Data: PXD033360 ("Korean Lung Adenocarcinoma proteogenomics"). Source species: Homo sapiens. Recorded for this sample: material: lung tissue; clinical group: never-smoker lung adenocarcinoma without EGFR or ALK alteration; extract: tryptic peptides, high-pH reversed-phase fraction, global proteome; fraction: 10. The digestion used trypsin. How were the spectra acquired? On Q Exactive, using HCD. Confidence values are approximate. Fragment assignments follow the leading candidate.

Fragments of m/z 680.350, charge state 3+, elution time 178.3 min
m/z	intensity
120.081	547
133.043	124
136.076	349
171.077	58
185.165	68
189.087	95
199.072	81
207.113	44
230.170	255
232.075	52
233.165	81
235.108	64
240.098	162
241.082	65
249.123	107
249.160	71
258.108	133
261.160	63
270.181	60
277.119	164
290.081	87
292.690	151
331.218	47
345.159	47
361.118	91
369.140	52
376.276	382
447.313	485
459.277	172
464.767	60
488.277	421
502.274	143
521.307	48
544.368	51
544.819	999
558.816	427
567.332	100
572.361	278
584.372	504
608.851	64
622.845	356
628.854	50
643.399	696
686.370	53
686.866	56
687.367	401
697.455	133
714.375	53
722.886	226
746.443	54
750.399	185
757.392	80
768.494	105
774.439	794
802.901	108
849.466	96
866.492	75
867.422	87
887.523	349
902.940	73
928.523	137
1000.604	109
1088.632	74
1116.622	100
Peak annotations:
- b1, 331.22
- b2, 459.28
- b3, 572.36
- b4, 643.40
- b5, 774.44
- b6, 887.52
- b7, 1000.60
- y2-H2O, 189.09
- a3, 544.37
- a5, 746.44
- Imm-F, 120.08
- cleaved tag, 230.17
Call: [+229.1629]-TQLAMLLFEQEQGNST
ID confidence: good
PTMs: a TMT 6/10/11-plex tag on the N-terminus | Elemental formula: C85[13C]4H144N21[15N]O30S | Matched intensity: 29% | Protein: Chondroitin sulfate synthase 2 (CHPF, Q8IZ52) | Location: 760-775 | Species: Homo sapiens | Precursor neutral mass: 2038.028 Da | Residues whose order the peaks leave open: F8-T16